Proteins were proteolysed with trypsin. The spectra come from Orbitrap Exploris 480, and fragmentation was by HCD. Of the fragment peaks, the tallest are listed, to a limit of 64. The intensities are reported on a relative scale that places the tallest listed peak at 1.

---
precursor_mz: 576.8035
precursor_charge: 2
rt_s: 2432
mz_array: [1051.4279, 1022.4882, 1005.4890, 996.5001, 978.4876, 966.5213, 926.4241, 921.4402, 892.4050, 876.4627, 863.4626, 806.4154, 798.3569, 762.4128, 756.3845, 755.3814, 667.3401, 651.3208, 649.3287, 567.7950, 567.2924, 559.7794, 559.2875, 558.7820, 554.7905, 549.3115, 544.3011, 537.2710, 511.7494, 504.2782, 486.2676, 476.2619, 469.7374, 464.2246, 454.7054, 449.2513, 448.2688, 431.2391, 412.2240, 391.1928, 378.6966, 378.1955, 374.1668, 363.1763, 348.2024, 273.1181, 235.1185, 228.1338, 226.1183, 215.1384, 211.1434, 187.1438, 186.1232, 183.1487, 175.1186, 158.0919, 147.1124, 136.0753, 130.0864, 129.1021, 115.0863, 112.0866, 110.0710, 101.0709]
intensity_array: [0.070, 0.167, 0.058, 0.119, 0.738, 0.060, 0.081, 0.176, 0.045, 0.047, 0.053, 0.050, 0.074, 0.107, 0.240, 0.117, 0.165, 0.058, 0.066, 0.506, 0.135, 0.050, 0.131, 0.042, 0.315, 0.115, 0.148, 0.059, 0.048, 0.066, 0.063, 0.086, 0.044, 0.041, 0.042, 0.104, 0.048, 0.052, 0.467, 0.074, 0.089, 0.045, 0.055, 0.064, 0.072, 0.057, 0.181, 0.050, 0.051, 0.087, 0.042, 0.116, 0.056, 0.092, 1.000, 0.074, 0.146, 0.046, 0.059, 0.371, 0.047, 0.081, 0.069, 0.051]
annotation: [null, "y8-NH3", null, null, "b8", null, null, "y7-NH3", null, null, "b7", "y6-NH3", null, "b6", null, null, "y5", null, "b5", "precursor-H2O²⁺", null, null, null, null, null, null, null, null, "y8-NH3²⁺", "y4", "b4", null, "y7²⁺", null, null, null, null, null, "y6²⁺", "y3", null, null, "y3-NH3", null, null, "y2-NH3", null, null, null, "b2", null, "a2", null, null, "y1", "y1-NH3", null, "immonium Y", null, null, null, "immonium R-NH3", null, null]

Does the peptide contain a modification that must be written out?
Negative.

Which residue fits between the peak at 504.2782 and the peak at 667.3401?
Spacing 163.0619 -> tyrosine (Y), residue mass 163.0633.

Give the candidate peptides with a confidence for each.
LTDRYITDR
Confidence in the match: 0.99

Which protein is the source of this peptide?
ATP-dependent Clp protease (BT_0898, Q8A9B7, Bacteroides thetaiotaomicron), residues 407 to 415 (not unique: other genes encoding it, 10).

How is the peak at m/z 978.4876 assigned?
Ion: b8. m/z: 978.4876. Corresponds to the first 8 residues (LTDRYITD), charge 1+.

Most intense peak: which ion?
What appears at m/z 175.1186 is y1, namely the last residue (R), charge 1+.